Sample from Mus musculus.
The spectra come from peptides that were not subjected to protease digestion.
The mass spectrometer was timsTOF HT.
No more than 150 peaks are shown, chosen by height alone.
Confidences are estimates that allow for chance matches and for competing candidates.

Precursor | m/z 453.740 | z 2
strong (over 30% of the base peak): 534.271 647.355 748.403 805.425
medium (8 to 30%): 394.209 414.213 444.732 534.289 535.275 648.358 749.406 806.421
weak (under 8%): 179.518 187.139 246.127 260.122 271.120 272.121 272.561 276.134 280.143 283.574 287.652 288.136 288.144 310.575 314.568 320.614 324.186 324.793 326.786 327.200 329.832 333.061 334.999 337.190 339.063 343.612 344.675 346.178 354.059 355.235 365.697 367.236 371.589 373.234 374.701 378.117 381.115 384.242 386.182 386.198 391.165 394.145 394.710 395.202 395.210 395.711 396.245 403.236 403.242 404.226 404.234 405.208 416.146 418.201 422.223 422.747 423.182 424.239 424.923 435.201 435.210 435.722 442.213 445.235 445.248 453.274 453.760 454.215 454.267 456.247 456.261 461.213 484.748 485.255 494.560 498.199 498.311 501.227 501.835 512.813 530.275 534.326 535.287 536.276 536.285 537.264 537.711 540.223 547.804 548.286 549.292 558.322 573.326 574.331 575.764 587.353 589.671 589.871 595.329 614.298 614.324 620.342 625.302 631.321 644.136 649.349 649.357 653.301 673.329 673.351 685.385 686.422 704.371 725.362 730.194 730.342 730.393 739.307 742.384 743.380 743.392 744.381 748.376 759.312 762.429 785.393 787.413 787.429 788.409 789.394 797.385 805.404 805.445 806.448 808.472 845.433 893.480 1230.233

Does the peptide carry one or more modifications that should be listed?
No, there is none to report.

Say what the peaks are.
403.236 -> y3 +REV, 534.271 -> y4 +M, 647.355 -> y5 +I, 324.186 -> y5 2+, 748.403 -> y6 +T, 374.701 -> y6 2+, 805.425 -> y7 +G, 260.122 -> b3 +TGT, 789.394 -> b7, 395.202 -> b7 2+, 386.198 -> y3-NH3, 730.393 -> y6-H2O, 365.697 -> y6-H2O 2+, 787.413 -> y7-H2O, 394.209 -> y7-H2O 2+, 444.732 -> parent-H2O 2+, 346.178 -> int(TIM), 530.275 -> int(IMRE), 394.710 -> y7-H2O 2+ M+1, 395.210 -> y7-H2O 2+ M+2, 445.235 -> parent-H2O 2+ M+1, 535.275 -> y4 M+1, 536.276 -> y4 M+2, 648.358 -> y5 M+1, 649.357 -> y5 M+2, 749.406 -> y6 M+1, 806.421 -> y7 M+1

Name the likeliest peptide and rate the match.
TGTIMREV
ID confidence: 0.98

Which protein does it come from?
Coiled-coil domain-containing protein 22 (Ccdc22, Q9JIG7), residues 577 to 584.